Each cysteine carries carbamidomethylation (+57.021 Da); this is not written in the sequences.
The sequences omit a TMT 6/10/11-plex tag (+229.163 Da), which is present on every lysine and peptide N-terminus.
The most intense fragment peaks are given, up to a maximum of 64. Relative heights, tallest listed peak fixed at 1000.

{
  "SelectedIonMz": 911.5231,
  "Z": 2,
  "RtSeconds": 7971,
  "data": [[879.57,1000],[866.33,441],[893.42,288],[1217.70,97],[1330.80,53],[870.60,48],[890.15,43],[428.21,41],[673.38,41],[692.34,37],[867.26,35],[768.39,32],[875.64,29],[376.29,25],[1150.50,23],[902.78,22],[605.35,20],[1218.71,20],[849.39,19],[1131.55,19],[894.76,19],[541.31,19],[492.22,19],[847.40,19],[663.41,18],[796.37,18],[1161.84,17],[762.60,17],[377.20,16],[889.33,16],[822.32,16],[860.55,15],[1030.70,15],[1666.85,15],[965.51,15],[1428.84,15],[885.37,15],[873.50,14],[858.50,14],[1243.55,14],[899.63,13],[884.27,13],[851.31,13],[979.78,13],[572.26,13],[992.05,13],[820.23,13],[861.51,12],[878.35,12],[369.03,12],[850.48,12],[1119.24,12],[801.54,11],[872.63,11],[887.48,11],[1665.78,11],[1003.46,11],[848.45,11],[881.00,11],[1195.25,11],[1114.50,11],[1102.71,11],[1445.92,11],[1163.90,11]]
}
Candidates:
1. M[Oxidation]DLPSATVVSTVK (prob. 90%)
Calculated monoisotopic mass: 1821.0323 Da
Matched intensity: 8%
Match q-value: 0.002
Source protein: Keratin, type II cytoskeletal 80 (Krt80, Q0VBK2)
Location: 394-406
Taxon: Mus musculus
Residues the ladder does not order: M1-D2, P4-V12
Peak identities: 376.29: y(1), 605.35: b(3), 902.78: p-18(2+), 1217.70: y(10), 1218.71: y(10) 13C, 1330.80: y(11)

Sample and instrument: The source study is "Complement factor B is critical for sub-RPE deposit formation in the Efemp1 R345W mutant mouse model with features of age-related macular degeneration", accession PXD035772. The sample comes from Mus musculus. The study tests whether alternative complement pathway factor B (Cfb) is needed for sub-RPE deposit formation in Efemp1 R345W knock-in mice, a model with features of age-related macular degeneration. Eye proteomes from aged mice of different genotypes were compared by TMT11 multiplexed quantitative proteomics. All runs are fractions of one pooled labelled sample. The digesting enzyme was trypsin. Which instrument and fragmentation? Orbitrap Fusion Lumos and CID. MS2 resolution: low (0.5 m/z tolerance).